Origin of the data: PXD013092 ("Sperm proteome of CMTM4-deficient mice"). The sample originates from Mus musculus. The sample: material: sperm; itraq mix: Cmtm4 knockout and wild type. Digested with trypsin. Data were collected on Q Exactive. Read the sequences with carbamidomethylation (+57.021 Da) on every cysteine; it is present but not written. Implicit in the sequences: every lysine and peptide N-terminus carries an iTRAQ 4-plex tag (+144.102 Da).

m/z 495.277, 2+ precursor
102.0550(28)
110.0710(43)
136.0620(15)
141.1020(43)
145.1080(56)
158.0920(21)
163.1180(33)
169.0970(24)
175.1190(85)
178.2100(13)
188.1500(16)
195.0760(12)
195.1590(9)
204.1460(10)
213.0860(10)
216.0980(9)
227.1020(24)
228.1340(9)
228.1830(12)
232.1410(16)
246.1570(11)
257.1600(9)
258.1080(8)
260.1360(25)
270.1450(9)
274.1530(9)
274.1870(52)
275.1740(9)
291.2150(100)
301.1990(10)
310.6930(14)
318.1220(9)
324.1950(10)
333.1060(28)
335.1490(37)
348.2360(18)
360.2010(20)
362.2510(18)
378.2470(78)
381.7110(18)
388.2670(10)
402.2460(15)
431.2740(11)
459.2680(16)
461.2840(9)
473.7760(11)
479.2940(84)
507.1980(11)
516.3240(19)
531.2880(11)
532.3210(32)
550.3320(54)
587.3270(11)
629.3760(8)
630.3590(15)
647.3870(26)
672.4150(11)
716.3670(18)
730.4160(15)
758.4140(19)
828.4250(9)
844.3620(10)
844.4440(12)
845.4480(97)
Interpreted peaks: imm(E) 102.06, whole tag 145.11, y1-NH3 158.09, y1 175.12, a1 204.15, b1 232.14, y2-NH3 257.16, y2 274.19, b2 360.20, a3 431.27, b3 459.27, y4 531.29, b4 587.33, y5 630.36, b5 716.37, y6 758.41
Call: SQVQEVR
Certainty: 99%
Modified residues: only the fixed ones
Theoretical neutral mass: 988.5423 Da
Bond coverage: 6 of 6
Protein: Diablo IAP-binding mitochondrial protein (Diablo, Q9JIQ3)
Residues: 190-196
Species: Mus musculus
Observed mass: 988.539 Da
Order not fixed by the main ion series: none